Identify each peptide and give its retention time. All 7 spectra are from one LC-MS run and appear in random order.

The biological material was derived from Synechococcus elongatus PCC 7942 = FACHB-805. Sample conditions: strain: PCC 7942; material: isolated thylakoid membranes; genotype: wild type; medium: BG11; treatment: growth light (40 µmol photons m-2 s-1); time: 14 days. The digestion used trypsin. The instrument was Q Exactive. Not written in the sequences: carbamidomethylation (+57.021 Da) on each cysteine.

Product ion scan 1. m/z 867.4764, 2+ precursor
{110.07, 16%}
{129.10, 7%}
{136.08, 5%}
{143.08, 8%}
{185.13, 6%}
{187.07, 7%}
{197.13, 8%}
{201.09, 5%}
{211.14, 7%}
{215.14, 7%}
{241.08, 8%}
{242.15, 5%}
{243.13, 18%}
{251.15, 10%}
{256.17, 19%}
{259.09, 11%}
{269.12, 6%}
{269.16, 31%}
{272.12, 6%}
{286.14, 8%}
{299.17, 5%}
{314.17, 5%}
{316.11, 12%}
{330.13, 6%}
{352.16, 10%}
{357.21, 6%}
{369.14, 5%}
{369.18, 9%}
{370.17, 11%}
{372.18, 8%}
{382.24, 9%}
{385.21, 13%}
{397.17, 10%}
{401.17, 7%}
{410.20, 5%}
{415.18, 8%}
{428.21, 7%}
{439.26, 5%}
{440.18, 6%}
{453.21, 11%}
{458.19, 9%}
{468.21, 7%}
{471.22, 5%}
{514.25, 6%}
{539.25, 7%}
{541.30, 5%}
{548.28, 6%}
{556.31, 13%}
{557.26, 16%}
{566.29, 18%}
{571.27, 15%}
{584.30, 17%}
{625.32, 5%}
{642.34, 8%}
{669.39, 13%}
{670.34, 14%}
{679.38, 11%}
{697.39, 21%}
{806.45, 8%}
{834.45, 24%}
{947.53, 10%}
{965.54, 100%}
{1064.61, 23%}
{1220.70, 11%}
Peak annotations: 269.16 (y2 +HL); 382.24 (y3 +L); 965.54 (y10); 1064.61 (y11 +V); 1220.70 (y13 +GV); 143.08 (b2 +AA); 256.17 (b3 +I); 385.21 (b4 +E); 514.25 (b5 +E); 571.27 (b6 +G); 670.34 (b7 +V); 251.15 (y2-H2O); 947.53 (y10-H2O); 357.21 (a4); 642.34 (a7); 269.12 (int(PGGG)); 286.14 (int(EGV)); 314.17 (int(AIE)); 316.11 (int(EEG)); 370.17 (int(PGGGT)); 372.18 (int(IEE)); 415.18 (int(EEGV)); 471.22 (int(PGGGTT)); 110.07 (imm. H)
Best candidate: AAIEEGVVPGGGTTLLHL
Confidence in the match: 0.99
Elution time: 63.0 minutes

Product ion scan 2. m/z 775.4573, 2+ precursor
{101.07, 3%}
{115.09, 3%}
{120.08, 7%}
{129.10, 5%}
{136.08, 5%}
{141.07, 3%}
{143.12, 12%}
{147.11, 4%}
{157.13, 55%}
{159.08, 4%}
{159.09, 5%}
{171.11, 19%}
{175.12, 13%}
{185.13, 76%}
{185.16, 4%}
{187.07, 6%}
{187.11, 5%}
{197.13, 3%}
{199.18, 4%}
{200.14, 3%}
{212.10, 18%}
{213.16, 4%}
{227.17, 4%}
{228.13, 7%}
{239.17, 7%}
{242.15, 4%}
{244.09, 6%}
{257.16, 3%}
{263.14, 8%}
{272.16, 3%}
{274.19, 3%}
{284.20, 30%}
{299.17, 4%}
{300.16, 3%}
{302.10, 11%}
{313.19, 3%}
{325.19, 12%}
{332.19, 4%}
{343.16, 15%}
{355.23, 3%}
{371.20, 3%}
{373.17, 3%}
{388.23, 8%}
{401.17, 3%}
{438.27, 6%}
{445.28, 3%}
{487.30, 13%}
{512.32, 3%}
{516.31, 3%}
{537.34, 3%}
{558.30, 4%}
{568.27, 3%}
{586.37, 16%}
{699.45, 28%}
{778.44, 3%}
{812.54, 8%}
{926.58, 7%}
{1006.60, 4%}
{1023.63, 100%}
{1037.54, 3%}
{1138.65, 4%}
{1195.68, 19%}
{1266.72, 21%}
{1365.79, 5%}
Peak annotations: 175.12 (y1 +R); 274.19 (y2 +V); 388.23 (y3 +N); 487.30 (y4 +V); 586.37 (y5 +V); 699.45 (y6 +L); 812.54 (y7 +I); 926.58 (y8 +N); 1023.63 (y9 +P); 512.32 (y9^2); 1138.65 (y10 +D); 1195.68 (y11 +G); 1266.72 (y12 +A); 1365.79 (y13 +V); 185.13 (b2 +AI); 284.20 (b3 +V); 355.23 (b4 +A); 257.16 (y2-NH3); 371.20 (y3-NH3); 1006.60 (y9-NH3); 157.13 (a2); 143.12 (int(VA-CO)); 171.11 (int(VA)); 185.16 (int(IV-CO)); 199.18 (int(IL-CO)); 200.14 (int(NI-CO)); 212.10 (int(PN)); 213.16 (int(IV)); 227.17 (int(IL)); 228.13 (int(NI)); 244.09 (int(AGD)); 313.19 (int(VVN)); 325.19 (int(PNI)); 343.16 (int(VAGD)); 438.27 (int(PNIL)); 537.34 (int(PNILV))
Best candidate: AIVAGDPNILVVNVR
Confidence in the match: 0.99
Elution time: 57.1 minutes

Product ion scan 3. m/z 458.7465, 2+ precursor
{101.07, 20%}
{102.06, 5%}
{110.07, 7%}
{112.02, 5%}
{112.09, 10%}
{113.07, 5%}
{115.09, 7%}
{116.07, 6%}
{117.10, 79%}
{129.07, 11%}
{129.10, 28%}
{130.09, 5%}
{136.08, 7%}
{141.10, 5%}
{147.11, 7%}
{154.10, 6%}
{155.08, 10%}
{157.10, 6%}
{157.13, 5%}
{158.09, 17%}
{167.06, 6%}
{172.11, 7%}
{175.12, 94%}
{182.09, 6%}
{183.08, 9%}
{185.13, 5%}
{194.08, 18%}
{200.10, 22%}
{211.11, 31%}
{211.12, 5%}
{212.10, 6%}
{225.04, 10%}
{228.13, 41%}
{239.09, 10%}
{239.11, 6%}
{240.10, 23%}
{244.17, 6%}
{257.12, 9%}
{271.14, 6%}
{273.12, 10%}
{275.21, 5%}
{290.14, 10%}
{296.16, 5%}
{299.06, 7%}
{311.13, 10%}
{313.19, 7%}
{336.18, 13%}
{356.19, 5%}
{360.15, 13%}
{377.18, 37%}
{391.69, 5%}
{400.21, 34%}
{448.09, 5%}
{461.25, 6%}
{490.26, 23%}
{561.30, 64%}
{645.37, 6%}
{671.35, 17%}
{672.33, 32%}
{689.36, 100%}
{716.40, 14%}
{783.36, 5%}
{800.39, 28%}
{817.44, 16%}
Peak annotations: 175.12 (y1 +R); 290.14 (y2 +D); 377.18 (y3 +S); 490.26 (y4 +L); 561.30 (y5 +A); 689.36 (y6 +Q); 228.13 (b2 +VQ); 356.19 (b3 +Q); 158.09 (y1-NH3); 273.12 (y2-NH3); 360.15 (y3-NH3); 671.35 (y6-H2O); 672.33 (y6-NH3); 336.18 (y6-H2O^2); 800.39 (y7-NH3); 400.21 (y7-H2O^2); 211.11 (b2-NH3); 157.13 (int(AL-CO)); 172.11 (int(QA-CO)); 185.13 (int(AL)); 200.10 (int(QA)); 257.12 (int(QQ)); 313.19 (int(QAL)); 101.07 (imm. Q); 112.09 (imm. R-NH3)
Best candidate: VQQALSDR
Confidence in the match: 0.99
Elution time: 20.2 minutes

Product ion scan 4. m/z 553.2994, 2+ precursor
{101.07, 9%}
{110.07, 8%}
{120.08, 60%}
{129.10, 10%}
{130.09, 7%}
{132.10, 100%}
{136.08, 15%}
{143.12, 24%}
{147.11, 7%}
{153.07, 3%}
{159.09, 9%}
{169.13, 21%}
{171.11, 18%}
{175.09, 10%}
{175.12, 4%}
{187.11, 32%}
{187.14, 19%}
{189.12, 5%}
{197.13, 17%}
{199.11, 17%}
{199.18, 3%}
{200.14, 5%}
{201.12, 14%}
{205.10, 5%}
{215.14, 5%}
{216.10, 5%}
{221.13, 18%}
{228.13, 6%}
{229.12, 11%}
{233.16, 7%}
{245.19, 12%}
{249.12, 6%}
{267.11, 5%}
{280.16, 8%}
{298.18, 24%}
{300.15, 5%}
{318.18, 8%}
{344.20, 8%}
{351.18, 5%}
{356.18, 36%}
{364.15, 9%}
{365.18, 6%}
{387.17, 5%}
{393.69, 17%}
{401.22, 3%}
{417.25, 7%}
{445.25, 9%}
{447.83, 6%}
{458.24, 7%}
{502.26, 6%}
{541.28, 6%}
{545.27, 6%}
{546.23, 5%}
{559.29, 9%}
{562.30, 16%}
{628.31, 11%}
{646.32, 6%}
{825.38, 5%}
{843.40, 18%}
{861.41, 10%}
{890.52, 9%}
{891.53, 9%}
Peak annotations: 132.10 (y1 +L); 245.19 (y2 +L); 199.11 (b2 +TP); 298.18 (b3 +V); 445.25 (b4 +F); 502.26 (b5 +G); 559.29 (b6 +G); 646.32 (b7 +S); 861.41 (b10 +TGG); 280.16 (b3-H2O); 541.28 (b6-H2O); 628.31 (b7-H2O); 843.40 (b10-H2O); 171.11 (a2); 417.25 (a4); 169.13 (int(PV-CO)); 197.13 (int(PV)); 205.10 (int(FG)); 216.10 (int(TGG)); 228.13 (int(GGL)); 344.20 (int(PVF)); 401.22 (int(PVFG)); 458.24 (int(PVFGG)); 545.27 (int(PVFGGS)); 120.08 (imm. F)
Best candidate: TPVFGGSTGGLL
Confidence in the match: 0.99
Elution time: 64.6 minutes

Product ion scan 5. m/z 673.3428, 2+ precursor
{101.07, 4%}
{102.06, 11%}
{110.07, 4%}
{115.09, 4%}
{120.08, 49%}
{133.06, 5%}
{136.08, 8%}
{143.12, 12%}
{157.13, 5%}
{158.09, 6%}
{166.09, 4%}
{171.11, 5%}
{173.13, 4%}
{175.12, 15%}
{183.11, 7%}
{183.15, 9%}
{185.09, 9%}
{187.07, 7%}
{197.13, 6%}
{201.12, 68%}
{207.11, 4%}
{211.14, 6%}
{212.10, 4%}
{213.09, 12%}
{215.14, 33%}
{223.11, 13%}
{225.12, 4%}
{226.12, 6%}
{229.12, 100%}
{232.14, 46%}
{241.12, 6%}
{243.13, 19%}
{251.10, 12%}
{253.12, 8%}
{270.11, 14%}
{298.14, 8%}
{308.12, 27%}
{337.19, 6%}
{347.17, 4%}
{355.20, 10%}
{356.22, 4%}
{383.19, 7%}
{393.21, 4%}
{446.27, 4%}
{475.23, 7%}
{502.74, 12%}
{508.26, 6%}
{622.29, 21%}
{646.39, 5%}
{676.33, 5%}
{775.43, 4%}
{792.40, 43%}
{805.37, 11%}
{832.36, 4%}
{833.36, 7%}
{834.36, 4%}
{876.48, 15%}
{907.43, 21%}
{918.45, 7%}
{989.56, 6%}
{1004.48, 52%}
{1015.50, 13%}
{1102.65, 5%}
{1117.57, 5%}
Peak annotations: 175.12 (y1 +R); 232.14 (y2 +G); 347.17 (y3 +D); 475.23 (y4 +Q); 622.29 (y5 +F); 792.40 (y7 +GL); 907.43 (y8 +D); 1004.48 (y9 +P); 502.74 (y9^2); 1117.57 (y10 +L); 229.12 (b2 +VE); 158.09 (y1-NH3); 201.12 (a2); 143.12 (int(GL-CO)); 171.11 (int(GL)); 183.15 (int(LP-CO)); 185.09 (int(PD-CO)); 211.14 (int(LP)); 213.09 (int(PD)); 215.14 (int(EL-CO)); 225.12 (int(EL-H2O)); 243.13 (int(EL)); 270.11 (int(PDG)); 383.19 (int(LPDG)); 101.07 (imm. Q); 102.06 (imm. E); 120.08 (imm. F)
Best candidate: VELPDGLFQDGR
Confidence in the match: 0.99
Elution time: 57.0 minutes

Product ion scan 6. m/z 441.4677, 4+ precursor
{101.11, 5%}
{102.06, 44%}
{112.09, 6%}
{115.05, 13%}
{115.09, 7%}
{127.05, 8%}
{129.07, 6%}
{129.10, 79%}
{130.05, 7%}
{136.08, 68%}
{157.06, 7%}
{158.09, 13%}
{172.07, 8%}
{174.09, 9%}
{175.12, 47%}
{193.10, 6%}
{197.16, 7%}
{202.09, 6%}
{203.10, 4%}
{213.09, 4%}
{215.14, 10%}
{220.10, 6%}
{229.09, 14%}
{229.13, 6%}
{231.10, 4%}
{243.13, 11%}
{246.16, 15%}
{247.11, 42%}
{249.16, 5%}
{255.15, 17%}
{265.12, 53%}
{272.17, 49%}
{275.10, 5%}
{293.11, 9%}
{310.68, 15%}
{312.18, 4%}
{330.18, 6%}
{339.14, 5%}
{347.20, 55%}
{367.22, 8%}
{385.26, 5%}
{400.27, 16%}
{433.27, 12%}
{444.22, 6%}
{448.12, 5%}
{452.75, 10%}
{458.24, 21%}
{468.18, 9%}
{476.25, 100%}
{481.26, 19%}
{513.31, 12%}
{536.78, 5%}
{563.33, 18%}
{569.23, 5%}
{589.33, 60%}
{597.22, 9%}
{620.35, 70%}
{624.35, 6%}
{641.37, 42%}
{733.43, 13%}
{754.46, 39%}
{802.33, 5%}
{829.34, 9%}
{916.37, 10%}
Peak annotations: 175.12 (y1 +R); 272.17 (y2 +P); 400.27 (y3 +K); 563.33 (y4 +Y); 620.35 (y5 +G); 310.68 (y5^2); 733.43 (y6 +L); 367.22 (y6^2); 452.75 (y8^2 +GN); 481.26 (y9^2 +G); 802.33 (b7); 916.37 (b9 +GG); 158.09 (y1-NH3); 255.15 (y2-NH3); 536.78 (y10-H2O^2); 174.09 (a2); 229.09 (int(GGN)); 101.11 (imm. K); 102.06 (imm. E); 112.09 (imm. R-NH3); 136.08 (imm. Y)
Best candidate: NSGREEEGGNLGYKPR
Confidence in the match: 0.99
Elution time: 25.0 minutes

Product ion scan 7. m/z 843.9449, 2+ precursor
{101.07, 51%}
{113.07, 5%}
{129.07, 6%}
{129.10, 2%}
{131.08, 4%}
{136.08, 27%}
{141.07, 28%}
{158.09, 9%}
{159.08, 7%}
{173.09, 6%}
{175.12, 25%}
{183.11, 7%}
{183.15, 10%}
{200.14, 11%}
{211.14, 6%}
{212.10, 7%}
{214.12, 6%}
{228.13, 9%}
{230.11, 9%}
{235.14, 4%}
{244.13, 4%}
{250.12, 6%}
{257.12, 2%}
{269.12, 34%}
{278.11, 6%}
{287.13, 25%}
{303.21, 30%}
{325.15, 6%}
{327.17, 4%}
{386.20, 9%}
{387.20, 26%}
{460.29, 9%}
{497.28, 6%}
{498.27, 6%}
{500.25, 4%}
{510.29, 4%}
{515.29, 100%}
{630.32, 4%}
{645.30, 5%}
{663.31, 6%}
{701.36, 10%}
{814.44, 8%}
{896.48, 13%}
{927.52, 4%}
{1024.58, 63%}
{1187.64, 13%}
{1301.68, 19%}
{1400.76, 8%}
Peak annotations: 303.21 (y2 +RK); 515.29 (y4 +PD); 630.32 (y5 +D); 701.36 (y6 +A); 814.44 (y7 +L); 927.52 (y8 +I); 1024.58 (y9 +P); 1187.64 (y10 +Y); 1301.68 (y11 +N); 1400.76 (y12 +V); 159.08 (b2 +GT); 287.13 (b3 +Q); 386.20 (b4 +V); 500.25 (b5 +N); 663.31 (b6 +Y); 129.10 (y1-H2O); 497.28 (y4-H2O); 498.27 (y4-NH3); 141.07 (b2-H2O); 269.12 (b3-H2O); 645.30 (b6-H2O); 131.08 (a2); 183.15 (int(PI-CO)); 200.14 (int(QV-CO)); 211.14 (int(PI)); 212.10 (int(TQ-H2O)); 214.12 (int(VN)); 228.13 (int(QV)); 230.11 (int(TQ)); 250.12 (int(NY-CO)); 278.11 (int(NY)); 510.29 (int(PILAD)); 101.07 (imm. Q); 136.08 (imm. Y)
Best candidate: GTQVNYPILADPDRK
Confidence in the match: 0.99
Elution time: 40.1 minutes